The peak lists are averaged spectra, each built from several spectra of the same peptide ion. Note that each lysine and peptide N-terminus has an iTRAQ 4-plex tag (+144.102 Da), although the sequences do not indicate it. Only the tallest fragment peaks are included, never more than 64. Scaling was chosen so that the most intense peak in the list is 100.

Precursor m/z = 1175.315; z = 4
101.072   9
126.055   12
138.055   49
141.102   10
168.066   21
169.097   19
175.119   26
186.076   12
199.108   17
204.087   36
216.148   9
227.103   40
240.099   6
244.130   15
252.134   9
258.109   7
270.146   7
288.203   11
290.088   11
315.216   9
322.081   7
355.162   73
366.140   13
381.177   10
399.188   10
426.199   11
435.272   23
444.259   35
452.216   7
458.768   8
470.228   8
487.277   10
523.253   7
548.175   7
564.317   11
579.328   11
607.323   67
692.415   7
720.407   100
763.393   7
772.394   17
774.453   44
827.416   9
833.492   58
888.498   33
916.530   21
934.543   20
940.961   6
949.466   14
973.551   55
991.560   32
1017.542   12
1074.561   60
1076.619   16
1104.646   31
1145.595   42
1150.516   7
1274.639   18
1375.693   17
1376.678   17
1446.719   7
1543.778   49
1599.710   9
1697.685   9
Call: AVEYLLTGIPGS[Phospho]PEPEHGSVQESQAPEQPATEAGENPLEFLR
Confidence: 0.75
Could also be: AVEYLLTGIPGSPEPEHGS[Phospho]VQESQAPEQPATEAGENPLEFLR (prob. 0.10); AVEYLLTGIPGSPEPEHGSVQES[Phospho]QAPEQPATEAGENPLEFLR (prob. 0.10)
Peak annotations, taking the likeliest candidate: 101.072 = immonium Q | 141.102 = AP-CO internal | 169.097 = AP internal | 175.119 = y1 | 199.108 = PE-CO internal | 216.148 = b1 | 227.103 = PE internal | 240.099 = QE-H2O internal | 244.130 = GSV internal | 252.134 = PAT-H2O internal | 258.109 = QE internal | 270.146 = PAT internal | 288.203 = y2 | 315.216 = b2 | 322.081 = PGS[Phospho] internal | 355.162 = PEQ internal | 399.188 = PATE internal | 426.199 = QAPE internal | 435.272 = y3 | 444.259 = b3 | 452.216 = PEQP internal | 470.228 = PATEA internal | 523.253 = PEQPA internal | 548.175 = PGS[Phospho]PE internal | 564.317 = y4 | 579.328 = a4 | 607.323 = b4 | 692.415 = a5 | 720.407 = b5 | 763.393 = y14-H2O^2+ | 772.394 = y14^2+ | 774.453 = y6 | 827.416 = y15-H2O^2+ | 833.492 = b6 | 888.498 = y7 | 916.530 = b7-H2O | 934.543 = b7 | 940.961 = y17-NH3^2+ | 949.466 = y17^2+ | 973.551 = b8-H2O | 991.560 = b8 | 1017.542 = y8 | 1074.561 = y9 | 1104.646 = b9 | 1145.595 = y10 | 1274.639 = y11 | 1375.693 = y12 | 1376.678 = y12 13C | 1446.719 = y13 | 1543.778 = y14

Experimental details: The origin of the sample is Mus musculus. MS/MS fragmentation: HCD.